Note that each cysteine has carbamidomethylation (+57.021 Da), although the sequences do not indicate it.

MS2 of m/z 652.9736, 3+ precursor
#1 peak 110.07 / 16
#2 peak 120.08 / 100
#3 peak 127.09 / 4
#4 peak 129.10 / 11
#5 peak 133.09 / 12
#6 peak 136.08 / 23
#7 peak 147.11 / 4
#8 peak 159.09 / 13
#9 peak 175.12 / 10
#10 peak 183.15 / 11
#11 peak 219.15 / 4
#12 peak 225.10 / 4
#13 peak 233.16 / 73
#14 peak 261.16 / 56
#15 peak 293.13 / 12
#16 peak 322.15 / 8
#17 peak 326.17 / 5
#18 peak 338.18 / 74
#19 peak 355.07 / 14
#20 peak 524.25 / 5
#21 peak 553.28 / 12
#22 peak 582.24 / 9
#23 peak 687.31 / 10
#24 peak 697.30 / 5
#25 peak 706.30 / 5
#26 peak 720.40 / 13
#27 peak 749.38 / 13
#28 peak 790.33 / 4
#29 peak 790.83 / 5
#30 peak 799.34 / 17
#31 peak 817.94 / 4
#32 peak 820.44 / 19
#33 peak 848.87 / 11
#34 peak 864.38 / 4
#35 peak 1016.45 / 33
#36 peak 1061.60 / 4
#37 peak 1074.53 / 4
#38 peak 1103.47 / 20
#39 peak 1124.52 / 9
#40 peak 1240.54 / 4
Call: LFVWGNHSPTMYADYR (confidence 0.99)
Modified residues: none; Monoisotopic mass: 1955.8989 Da; Share of listed intensity explained: 73%; Backbone bonds with an ion: 10 of 15; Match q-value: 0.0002; Observed mass: 1955.899 Da; Stretches of unproven order: L1-F2, G5-N6, P9-M11, A13-D14
Peak labels:
- 175.12: y1 +R
- 338.18: y2 +Y
- 524.25: y4 +AD
- 687.31: y5 +Y
- 1016.45: y8 +PTM
- 1103.47: y9 +S
- 1240.54: y10 +H
- 706.30: y12^2 +GN
- 799.34: y13^2 +W
- 848.87: y14^2 +V
- 261.16: b2 +LF
- 697.30: y12-H2O^2
- 790.33: y13-H2O^2
- 790.83: y13-NH3^2
- 233.16: a2
- 225.10: HS internal
- 110.07: imm(H)
- 120.08: imm(F)
- 136.08: imm(Y)
- 159.09: imm(W)

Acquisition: Enzymatic digestion was performed using trypsin. Mass spectrometer Q Exactive HF, fragmentation HCD.